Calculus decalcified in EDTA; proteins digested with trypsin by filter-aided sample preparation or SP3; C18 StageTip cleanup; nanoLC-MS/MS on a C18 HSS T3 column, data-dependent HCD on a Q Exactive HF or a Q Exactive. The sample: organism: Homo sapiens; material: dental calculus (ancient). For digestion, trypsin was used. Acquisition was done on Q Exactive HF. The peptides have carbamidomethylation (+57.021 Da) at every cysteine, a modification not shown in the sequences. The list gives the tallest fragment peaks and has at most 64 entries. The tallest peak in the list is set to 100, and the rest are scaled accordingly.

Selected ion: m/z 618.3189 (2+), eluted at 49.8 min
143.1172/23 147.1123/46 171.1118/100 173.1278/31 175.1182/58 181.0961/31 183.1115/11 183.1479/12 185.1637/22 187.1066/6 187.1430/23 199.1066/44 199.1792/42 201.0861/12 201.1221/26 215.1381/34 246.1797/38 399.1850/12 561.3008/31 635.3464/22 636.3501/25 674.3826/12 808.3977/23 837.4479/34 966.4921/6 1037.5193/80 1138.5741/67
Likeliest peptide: PTAEYLWEVK (confident, 99%)
Chemical formula: C59H86N12O17
Precursor error: -0.1 ppm
Bond coverage: 8 of 9
Observed mass: 1234.623 Da
Residues the ladder does not order: W7-E8
Fragment ions:
143.1172/23 [n/a] 147.1123/46 [y1] 171.1118/100 [a2] 173.1278/31 [n/a] 175.1182/58 [n/a] 181.0961/31 [b2-H2O] 183.1115/11 [n/a] 183.1479/12 [n/a] 185.1637/22 [n/a] 187.1066/6 [n/a] 187.1430/23 [n/a] 199.1066/44 [b2] 199.1792/42 [n/a] 201.0861/12 [int AE] 201.1221/26 [n/a] 215.1381/34 [n/a] 246.1797/38 [y2] 399.1850/12 [b4] 561.3008/31 [y4] 635.3464/22 [n/a] 636.3501/25 [n/a] 674.3826/12 [y5] 808.3977/23 [n/a] 837.4479/34 [y6] 966.4921/6 [y7] 1037.5193/80 [y8] 1138.5741/67 [y9]